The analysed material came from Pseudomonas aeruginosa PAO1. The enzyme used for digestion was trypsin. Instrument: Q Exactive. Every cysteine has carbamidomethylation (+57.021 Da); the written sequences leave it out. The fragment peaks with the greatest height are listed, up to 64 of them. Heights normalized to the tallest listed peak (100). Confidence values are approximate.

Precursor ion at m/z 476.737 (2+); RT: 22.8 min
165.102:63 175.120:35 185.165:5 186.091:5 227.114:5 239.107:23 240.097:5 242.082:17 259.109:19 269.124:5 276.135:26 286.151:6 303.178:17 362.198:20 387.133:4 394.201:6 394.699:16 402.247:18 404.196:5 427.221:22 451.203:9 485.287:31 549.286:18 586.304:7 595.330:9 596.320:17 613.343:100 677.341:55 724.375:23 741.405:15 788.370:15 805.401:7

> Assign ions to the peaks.
613.343 -> y5-CH4SO, 677.341 -> y5, 175.120 -> y1, 485.287 -> y4-CH4SO, 276.135 -> b2, 259.109 -> b2-NH3, 402.247 -> y3, 549.286 -> y4, 303.178 -> y2, 788.370 -> y6-NH3, 741.405 -> y6-CH4SO, 586.304 -> b5-CH4SO, 805.401 -> y6, 286.151 -> y2-NH3, 404.196 -> b3

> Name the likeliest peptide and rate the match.
FQQM(ox)VQR
Confidence: secure, 99%
Runners-up: none close

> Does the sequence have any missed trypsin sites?
It has none.